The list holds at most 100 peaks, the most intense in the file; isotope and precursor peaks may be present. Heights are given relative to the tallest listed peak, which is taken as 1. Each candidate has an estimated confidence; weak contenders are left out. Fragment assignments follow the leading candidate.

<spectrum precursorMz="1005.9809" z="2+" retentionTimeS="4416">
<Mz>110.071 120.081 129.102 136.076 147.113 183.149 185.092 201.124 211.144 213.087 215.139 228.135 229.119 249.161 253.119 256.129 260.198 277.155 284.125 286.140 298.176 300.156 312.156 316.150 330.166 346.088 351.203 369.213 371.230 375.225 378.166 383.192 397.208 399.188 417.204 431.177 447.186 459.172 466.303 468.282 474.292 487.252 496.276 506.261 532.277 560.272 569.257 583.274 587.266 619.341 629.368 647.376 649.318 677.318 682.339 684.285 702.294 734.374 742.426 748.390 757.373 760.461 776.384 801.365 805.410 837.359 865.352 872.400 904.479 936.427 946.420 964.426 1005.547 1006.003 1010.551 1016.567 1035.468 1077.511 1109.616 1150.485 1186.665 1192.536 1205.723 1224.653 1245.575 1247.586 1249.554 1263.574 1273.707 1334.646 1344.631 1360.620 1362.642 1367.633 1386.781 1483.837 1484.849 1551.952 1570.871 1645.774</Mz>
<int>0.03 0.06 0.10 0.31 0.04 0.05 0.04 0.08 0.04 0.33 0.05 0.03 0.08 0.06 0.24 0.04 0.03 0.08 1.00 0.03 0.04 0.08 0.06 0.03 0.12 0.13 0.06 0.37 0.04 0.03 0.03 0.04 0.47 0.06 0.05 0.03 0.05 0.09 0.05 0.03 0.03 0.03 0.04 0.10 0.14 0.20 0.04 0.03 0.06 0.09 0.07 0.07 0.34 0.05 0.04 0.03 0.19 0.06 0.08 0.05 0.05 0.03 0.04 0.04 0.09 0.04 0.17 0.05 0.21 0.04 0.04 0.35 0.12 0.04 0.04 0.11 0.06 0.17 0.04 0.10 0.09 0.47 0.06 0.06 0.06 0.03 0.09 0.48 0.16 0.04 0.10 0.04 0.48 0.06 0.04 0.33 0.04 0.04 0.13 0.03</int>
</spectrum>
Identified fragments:
| m/z | ion |
|---|---|
| 253.119 | y2 |
| 649.318 | y6 |
| 748.390 | y7 |
| 346.088 | b3 |
| 459.172 | b4 |
| 587.266 | b5 |
| 702.294 | b6 |
| 865.352 | b7 |
| 964.426 | b8 |
| 1077.511 | b9 |
| 1192.536 | b10 |
| 1263.574 | b11 |
| 1362.642 | b12 |
| 1645.774 | b15 |
| 569.257 | b5-H2O |
| 684.285 | b6-H2O |
| 946.420 | b8-H2O |
| 1344.631 | b12-H2O |
| 431.177 | a4 |
| 837.359 | a7 |
| 936.427 | a8 |
| 1334.646 | a12 |
| 284.125 | internal PDA |
| 286.140 | internal DAV |
| 300.156 | internal IDA |
| 312.156 | internal VPD |
| 378.166 | internal DYV |
| 383.192 | internal DAVP |
| 397.208 | internal PDAI |
| 506.261 | internal KDYV |
| 560.272 | internal PDAIY |
| 136.076 | imm. Y |
Top candidate: DDDIKDYVIDAVPDAIYA (confidence 99%)
Mods: none | Precursor error: +0.1 ppm | Matched intensity: 54% | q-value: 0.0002 | Neutral mass: 2009.947 Da | Termini: one end was not made by the enzyme | Stretches of unproven order: P13-A15, Y17-A18

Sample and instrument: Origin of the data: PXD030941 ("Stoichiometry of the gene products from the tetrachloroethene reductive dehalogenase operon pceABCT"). Enzymatic digestion was performed using trypsin. Mass spectrometer: Orbitrap Exploris 480.